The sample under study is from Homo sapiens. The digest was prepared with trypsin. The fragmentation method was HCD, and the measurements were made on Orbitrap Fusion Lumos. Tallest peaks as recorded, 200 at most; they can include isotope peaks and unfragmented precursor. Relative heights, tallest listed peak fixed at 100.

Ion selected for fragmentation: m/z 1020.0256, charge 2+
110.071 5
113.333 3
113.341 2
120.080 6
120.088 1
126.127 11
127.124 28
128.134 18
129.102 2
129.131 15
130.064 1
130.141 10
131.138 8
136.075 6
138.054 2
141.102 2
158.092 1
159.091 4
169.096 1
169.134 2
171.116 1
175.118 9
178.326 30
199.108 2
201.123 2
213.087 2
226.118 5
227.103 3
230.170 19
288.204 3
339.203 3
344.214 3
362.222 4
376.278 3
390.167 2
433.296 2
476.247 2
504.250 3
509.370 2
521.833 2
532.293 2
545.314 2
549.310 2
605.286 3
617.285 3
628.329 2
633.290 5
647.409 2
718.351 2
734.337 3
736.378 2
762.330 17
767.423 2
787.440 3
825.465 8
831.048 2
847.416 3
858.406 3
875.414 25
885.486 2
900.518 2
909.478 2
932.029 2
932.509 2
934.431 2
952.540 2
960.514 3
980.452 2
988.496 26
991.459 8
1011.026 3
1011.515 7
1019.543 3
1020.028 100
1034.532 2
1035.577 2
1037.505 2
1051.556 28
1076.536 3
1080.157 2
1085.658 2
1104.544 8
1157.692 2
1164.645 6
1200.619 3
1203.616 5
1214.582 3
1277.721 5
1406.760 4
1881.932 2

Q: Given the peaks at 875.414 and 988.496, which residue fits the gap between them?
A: Gap of 113.082 observed, consistent with residue mass 113.084 for leucine or isoleucine (L/I).

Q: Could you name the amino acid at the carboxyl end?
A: Arginine, symbol R.

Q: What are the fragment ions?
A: 175.118 -> y1 +R | 288.204 -> y2 +I | 549.310 -> y4 +NF | 825.465 -> y6 +YL | 1051.556 -> y8 +PE | 1164.645 -> y9 +I | 1277.721 -> y10 +L | 1406.760 -> y11 +E | 344.214 -> b1 +[TMT6plex]-N | 504.250 -> b2 +C[Carbamidomethyl] | 633.290 -> b3 +E | 762.330 -> b4 +E | 875.414 -> b5 +L | 988.496 -> b6 +I | 1214.582 -> b8 +PE | 158.092 -> y1-NH3 | 532.293 -> y4-NH3 | 1034.532 -> y8-NH3 | 476.247 -> a2 | 605.286 -> a3 | 734.337 -> a4 | 847.416 -> a5 | 1011.026 -> precursor-H2O^2 | 1011.515 -> precursor-NH3^2 | 1020.028 -> precursor^2 | 199.108 -> internal PE-CO | 227.103 -> internal PE | 390.167 -> internal PEY | 120.080 -> imm(F) | 136.075 -> imm(Y) | 230.170 -> whole tag | 126.127 -> reporter | 127.124 -> reporter | 128.134 -> reporter | 129.131 -> reporter | 130.141 -> reporter | 131.138 -> reporter

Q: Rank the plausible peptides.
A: [TMT6plex]-NC[Carbamidomethyl]EELIPEYLNFIR, 99%